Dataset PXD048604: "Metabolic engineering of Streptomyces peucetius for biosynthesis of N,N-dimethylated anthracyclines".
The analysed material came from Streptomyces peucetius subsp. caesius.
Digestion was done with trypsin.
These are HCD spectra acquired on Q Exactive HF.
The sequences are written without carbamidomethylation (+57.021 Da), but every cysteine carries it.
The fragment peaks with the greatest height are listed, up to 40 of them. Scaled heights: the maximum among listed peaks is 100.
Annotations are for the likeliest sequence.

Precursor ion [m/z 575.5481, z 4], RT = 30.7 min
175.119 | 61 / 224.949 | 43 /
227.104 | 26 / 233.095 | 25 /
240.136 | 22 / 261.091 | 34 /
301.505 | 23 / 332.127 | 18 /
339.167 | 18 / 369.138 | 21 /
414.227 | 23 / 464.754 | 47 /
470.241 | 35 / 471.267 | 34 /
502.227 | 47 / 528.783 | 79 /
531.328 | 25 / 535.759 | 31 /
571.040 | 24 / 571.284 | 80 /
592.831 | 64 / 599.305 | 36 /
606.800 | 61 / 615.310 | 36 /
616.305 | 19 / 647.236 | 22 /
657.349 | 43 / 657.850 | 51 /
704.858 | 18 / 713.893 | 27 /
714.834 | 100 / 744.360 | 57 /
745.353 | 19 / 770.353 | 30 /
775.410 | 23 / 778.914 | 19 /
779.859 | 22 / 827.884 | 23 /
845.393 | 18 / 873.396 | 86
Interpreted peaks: 175.119 -> y1+, 414.227 -> y7++, 464.754 -> y8++, 471.267 -> y4+, 502.227 -> b4+, 528.783 -> y9++, 571.040 -> precursor-H2O++++, 571.284 -> precursor-NH3++++, 592.831 -> y10++, 615.310 -> b5+, 657.349 -> y11++, 657.850 -> y11++ M+1, 713.893 -> y12++, 744.360 -> b6+, 873.396 -> b7+
Peptide call: SREELEELEKQTAERPQAR [99%]
Mods: none; Calculated mass: 2298.1564 Da; Share of listed intensity explained: 51%; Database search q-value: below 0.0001; Source protein: Tyrosine--tRNA ligase (tyrS, A0ABY6I6N4); Protein positions: 275-293; Order not fixed by the main ion series: S1-E4, A13-R15, P16-A18